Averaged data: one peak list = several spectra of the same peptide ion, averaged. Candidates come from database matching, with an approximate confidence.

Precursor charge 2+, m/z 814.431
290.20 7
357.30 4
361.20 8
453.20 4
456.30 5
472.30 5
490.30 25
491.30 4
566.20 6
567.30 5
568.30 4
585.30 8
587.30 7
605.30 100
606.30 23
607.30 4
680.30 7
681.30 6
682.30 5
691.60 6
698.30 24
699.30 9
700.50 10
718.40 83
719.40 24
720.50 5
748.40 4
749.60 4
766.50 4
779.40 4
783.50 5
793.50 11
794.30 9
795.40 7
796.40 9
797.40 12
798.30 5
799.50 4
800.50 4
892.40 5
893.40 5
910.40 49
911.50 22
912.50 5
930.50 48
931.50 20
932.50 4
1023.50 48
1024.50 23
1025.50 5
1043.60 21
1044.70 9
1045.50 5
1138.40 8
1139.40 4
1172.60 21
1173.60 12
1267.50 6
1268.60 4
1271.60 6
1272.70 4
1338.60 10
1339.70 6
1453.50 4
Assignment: LDQVEILVLDEADR
Confidence in the match: secure, 99%
Next best: none in contention
Modifications: none; Elemental formula: C70H118N18O26; Share of listed intensity explained: 83%; From protein: ATP-dependent RNA helicase RhlE (rhlE, P25888); Position in protein: 147-160; Species: Escherichia coli
Peak assignments:
| m/z | ion |
|---|---|
| 605.30 | y5 |
| 718.40 | y6 |
| 910.40 | b8 |
| 930.50 | y8 |
| 1023.50 | b9 |
| 490.30 | y4 |
| 719.40 | y6 isotope |
| 698.30 | b6 |
| 1024.50 | b9 isotope |
| 606.30 | y5 isotope |
| 911.50 | b8 isotope |
| 1043.60 | y9 |
| 1172.60 | y10 |
| 931.50 | y8 isotope |
| 1173.60 | y10 isotope |
| 793.50 | b7-H2O |
| 1338.60 | b12 |
| 700.50 | y12++ |
| 1044.70 | y9 isotope |
| 699.30 | b6 isotope |
| 585.30 | b5 |
| 1138.40 | b10 |
| 361.20 | y3 |
| 290.20 | y2 |
| 680.30 | b6-H2O |
| 1271.60 | y11 |
| 1267.50 | b11 |
| 1339.70 | b12 isotope |
| 893.40 | b8-NH3 |
| 472.30 | y4-H2O |
| 892.40 | b8-H2O |
| 783.50 | a7 |
| 456.30 | b4 |
| 491.30 | y4 isotope |
| 1139.40 | b10 isotope |
| 357.30 | b3 |
| 1268.60 | b11 isotope |
| 1272.70 | y11 isotope |

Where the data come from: Source species: Escherichia coli. Fragmentation type: CID. Low-resolution MS/MS; allow 0.5 m/z on fragment masses.